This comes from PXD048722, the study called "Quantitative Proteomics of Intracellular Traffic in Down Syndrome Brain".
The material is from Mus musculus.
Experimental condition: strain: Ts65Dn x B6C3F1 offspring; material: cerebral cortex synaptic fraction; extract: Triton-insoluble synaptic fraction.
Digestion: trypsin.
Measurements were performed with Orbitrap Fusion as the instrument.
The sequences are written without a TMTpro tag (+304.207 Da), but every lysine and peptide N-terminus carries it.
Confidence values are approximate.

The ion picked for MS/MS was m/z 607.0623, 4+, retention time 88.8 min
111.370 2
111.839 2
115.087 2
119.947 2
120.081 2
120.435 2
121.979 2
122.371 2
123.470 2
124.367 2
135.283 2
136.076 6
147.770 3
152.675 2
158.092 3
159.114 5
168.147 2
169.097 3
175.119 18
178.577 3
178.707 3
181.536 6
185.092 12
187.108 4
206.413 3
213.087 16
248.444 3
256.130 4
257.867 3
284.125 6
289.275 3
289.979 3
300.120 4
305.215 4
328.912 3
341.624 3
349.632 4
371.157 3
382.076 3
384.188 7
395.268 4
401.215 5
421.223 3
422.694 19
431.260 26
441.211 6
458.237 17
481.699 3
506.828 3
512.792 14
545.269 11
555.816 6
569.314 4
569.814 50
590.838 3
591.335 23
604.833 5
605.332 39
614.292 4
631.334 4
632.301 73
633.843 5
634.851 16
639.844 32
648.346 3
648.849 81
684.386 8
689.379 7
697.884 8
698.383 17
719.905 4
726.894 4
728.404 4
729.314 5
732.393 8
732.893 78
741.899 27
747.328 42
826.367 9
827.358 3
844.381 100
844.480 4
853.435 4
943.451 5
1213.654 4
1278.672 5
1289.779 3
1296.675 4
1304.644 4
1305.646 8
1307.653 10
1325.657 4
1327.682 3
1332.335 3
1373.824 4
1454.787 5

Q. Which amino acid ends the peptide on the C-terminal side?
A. It is arginine (R).

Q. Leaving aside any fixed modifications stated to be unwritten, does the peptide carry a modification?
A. Negative.

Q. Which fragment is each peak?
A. y1 +R 175.119, y3 +PE 401.215, y4 +G 458.237, y5 +S 545.269, y6 +S 632.301, y7 +D 747.328, y8 +P 844.381, y8++ 422.694, y9 +V 943.451, b5++ 431.260, b6++ +Y 512.792, b7++ +N 569.814, b8++ +A 605.332, b9++ +S 648.849, b10++ +V 698.383, b11++ +S 741.899, y1-NH3 158.092, y3-NH3 384.188, y4-NH3 441.211, y6-H2O 614.292, y7-H2O 729.314, y8-H2O 826.367, y8-NH3 827.358, b5-NH3 844.480, b9-H2O 1278.672, b9-H2O++ 639.844, b10-H2O++ 689.379, b11-H2O++ 732.893, internal-SV-CO 159.114, internal-SV-H2O 169.097, internal-PD-CO 185.092, internal-SV 187.108, internal-PD 213.087, internal-GPE 284.125, internal-PDS 300.120, internal-SGPE 371.157, immonium Y 136.076, intact tag 305.215

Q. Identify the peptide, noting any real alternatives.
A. ALRTDYNASVSVPDSSGPER
Confidence in the match: 0.99

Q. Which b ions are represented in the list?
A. b5, b6, b7, b8, b9, b10 and b11.

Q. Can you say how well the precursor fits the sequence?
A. By calculation the m/z is 607.0624, which means an error of -0.2 ppm.